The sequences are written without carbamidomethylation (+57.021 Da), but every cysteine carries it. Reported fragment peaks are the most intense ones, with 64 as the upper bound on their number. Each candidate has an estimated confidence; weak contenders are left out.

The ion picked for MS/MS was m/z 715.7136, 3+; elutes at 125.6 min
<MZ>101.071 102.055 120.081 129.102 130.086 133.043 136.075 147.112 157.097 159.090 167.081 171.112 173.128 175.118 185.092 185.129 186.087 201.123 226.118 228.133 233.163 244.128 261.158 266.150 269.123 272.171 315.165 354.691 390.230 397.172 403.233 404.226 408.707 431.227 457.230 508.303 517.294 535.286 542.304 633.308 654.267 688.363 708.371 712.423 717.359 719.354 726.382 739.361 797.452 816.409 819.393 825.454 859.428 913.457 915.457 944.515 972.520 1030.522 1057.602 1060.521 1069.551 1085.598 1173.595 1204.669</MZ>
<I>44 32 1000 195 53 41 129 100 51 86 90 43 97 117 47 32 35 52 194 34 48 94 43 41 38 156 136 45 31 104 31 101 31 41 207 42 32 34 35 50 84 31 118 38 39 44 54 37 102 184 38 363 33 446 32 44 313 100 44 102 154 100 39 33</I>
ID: no reliable match

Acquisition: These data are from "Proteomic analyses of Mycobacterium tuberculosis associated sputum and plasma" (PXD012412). Species in the dataset: Mycobacterium tuberculosis and Homo sapiens. Proteolysis was carried out with trypsin. Fragmentation: HCD; instrument: Q Exactive.